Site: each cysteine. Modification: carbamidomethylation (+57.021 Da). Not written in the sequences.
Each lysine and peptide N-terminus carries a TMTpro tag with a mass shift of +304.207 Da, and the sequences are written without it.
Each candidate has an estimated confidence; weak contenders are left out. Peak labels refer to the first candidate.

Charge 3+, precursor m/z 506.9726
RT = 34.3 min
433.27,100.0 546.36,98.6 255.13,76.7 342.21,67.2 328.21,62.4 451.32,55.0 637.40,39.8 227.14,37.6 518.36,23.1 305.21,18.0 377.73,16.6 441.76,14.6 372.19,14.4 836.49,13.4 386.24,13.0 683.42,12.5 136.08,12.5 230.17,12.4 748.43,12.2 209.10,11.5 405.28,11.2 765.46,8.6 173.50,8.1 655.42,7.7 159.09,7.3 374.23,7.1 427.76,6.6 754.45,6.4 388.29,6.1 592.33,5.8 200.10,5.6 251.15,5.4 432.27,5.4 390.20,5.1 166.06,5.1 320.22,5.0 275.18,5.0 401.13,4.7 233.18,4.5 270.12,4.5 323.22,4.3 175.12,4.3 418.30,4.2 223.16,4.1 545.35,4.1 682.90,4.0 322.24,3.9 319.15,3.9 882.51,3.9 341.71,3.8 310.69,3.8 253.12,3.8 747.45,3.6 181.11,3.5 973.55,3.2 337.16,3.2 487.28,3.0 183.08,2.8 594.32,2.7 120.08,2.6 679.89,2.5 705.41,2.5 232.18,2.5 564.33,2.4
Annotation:
159.09  W immonium
181.11  internal HA-28
200.10  internal AQ
209.10  internal HA
223.16  internal IH-28
251.15  internal IH
305.21  tag ion
310.69  y_2-17^2
337.16  internal HAQ
342.21  b_3^2
377.73  b_4^2
405.28  a_1
433.27  b_1
441.76  b_5^2
451.32  y_1
487.28  y_5^2
518.36  a_2
546.36  b_2
637.40  y_2
655.42  a_3
683.42  b_3
747.45  y_3-18
748.43  y_3-17
754.45  b_4
765.46  y_3
836.49  y_4
882.51  b_5
973.55  y_5
Candidate sequences:
1. QIHAQWK: 99%
Mods: only the fixed ones; Precursor mass error: -0.3 ppm; Intensity explained: 61%; From protein: Glutamate carboxypeptidase 2 (Folh1, P70627); Protein's organism: Rattus norvegicus; Stretches of unproven order: none

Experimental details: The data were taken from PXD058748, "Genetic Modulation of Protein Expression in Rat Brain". Derived from Rattus norvegicus. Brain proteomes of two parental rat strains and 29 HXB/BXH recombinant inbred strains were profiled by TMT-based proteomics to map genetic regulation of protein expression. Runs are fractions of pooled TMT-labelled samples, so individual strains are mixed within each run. Sample details: material: whole brain. Proteolysis: trypsin. Setup: Orbitrap Fusion, HCD.